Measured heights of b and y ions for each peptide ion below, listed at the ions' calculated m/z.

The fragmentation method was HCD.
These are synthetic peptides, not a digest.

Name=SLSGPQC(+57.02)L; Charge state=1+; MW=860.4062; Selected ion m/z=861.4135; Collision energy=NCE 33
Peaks
<201.123, 130> (b2)
<292.133, 480> (y2)
<345.177, 50> (b4)
<420.191, 90> (y3)
<517.244, 1000> (y4)
<570.288, 90> (b6)
<574.265, 340> (y5)
<661.297, 230> (y6)
<730.319, 50> (b7)
$$$$

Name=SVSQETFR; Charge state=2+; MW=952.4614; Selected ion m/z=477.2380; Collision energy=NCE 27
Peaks
<175.119, 30> (y1)
<187.108, 430> (b2)
<274.140, 40> (b3)
<322.187, 30> (y2)
<340.672, 20> (y5++)
<384.188, 130> (y6++)
<423.235, 110> (y3)
<433.722, 10> (y7++)
<552.278, 240> (y4)
<680.336, 110> (y5)
<767.368, 1000> (y6)
$$$$

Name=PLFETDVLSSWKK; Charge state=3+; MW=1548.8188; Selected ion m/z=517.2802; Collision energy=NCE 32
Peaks
<147.113, 90> (y1)
<211.144, 230> (b2)
<274.663, 30> (y4++)
<275.208, 140> (y2)
<318.179, 90> (y5++)
<358.213, 90> (b3)
<374.721, 120> (y6++)
<424.255, 50> (y7++)
<461.287, 110> (y3)
<481.769, 20> (y8++)
<487.255, 170> (b4)
<532.293, 60> (y9++)
<548.319, 230> (y4)
<588.303, 100> (b5)
<596.814, 40> (y10++)
<635.351, 1000> (y5)
<670.348, 210> (y11++)
<703.330, 870> (b6)
<726.890, 70> (y12++)
<748.435, 510> (y6)
<802.398, 220> (b7)
<847.504, 90> (y7)
<915.482, 20> (b8)
<962.531, 80> (y8)
<1063.578, 160> (y9)
<1192.621, 80> (y10)
<1339.689, 10> (y11)
$$$$

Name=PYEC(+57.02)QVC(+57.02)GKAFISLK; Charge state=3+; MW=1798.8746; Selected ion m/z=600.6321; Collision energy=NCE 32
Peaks
<147.113, 760> (y1)
<260.197, 320> (y2)
<261.123, 610> (b2)
<347.229, 650> (y3)
<390.166, 360> (b3)
<460.313, 230> (y4)
<512.286, 280> (y9++)
<550.197, 210> (b4)
<561.821, 120> (y10++)
<597.258, 170> (b10++)
<607.381, 280> (y5)
<625.850, 90> (y11++)
<670.792, 50> (b11++)
<678.255, 450> (b5)
<678.419, 540> (y6)
<705.865, 740> (y12++)
<770.387, 1000> (y13++)
<777.324, 330> (b6)
<806.513, 90> (y7)
<851.918, 1000> (y14++)
<863.535, 560> (y8)
<937.354, 100> (b7)
<994.376, 50> (b8)
<1023.566, 850> (y9)
<1122.634, 320> (y10)
<1250.693, 130> (y11)
<1410.723, 50> (y12)
$$$$

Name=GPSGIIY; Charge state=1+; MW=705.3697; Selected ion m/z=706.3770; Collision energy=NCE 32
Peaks
<155.081, 110> (b2)
<182.081, 50> (y1)
<242.114, 370> (b3)
<295.165, 150> (y2)
<299.135, 550> (b4)
<412.219, 1000> (b5)
<525.303, 250> (b6)
$$$$

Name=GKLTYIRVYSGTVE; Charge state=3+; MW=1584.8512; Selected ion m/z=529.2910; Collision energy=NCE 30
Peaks
<148.060, 1000> (y1)
<186.124, 190> (b2)
<247.129, 170> (y2)
<299.208, 70> (b3)
<400.255, 50> (b4)
<416.756, 10> (b7++)
<466.290, 20> (b8++)
<512.277, 10> (y9++)
<547.821, 60> (b9++)
<563.319, 50> (b5)
<591.338, 60> (b10++)
<619.848, 140> (b11++)
<670.372, 490> (b12++)
<676.403, 20> (b6)
<719.906, 80> (b13++)
<832.504, 10> (b7)
<931.572, 30> (b8)
<1023.547, 40> (y9)
<1094.636, 20> (b9)
<1238.689, 30> (b11)
<1339.737, 80> (b12)
$$$$

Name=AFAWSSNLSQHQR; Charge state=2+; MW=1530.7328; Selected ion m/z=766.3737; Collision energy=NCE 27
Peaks
<175.119, 160> (y1)
<219.113, 400> (b2)
<290.150, 360> (b3)
<303.178, 210> (y2)
<440.236, 180> (y3)
<476.229, 130> (b4)
<528.763, 150> (y9++)
<563.261, 120> (b5)
<568.295, 110> (y4)
<621.802, 470> (y10++)
<655.327, 410> (y5)
<657.321, 520> (y11++)
<730.855, 110> (y12++)
<768.411, 180> (y6)
<877.420, 100> (b8)
<882.454, 200> (y7)
<969.486, 460> (y8)
<1056.518, 1000> (y9)
<1229.570, 50> (b11)
<1242.597, 260> (y10)
<1313.635, 140> (y11)
$$$$

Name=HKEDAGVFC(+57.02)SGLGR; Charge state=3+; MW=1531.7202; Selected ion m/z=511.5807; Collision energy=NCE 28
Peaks
<175.119, 30> (y1)
<232.140, 70> (y2)
<245.143, 20> (y5++)
<266.161, 40> (b2)
<319.648, 40> (b6++)
<325.158, 200> (y6++)
<345.224, 60> (y3)
<369.182, 240> (b7++)
<398.692, 340> (y7++)
<402.246, 340> (y4)
<442.717, 100> (b8++)
<489.278, 1000> (y5)
<510.231, 50> (b4)
<522.732, 40> (b9++)
<581.268, 50> (b5)
<638.289, 260> (b6)
<649.309, 970> (y6)
<651.301, 60> (b12++)
<737.358, 540> (b7)
<796.377, 680> (y7)
<884.426, 130> (b8)
<895.445, 20> (y8)
$$$$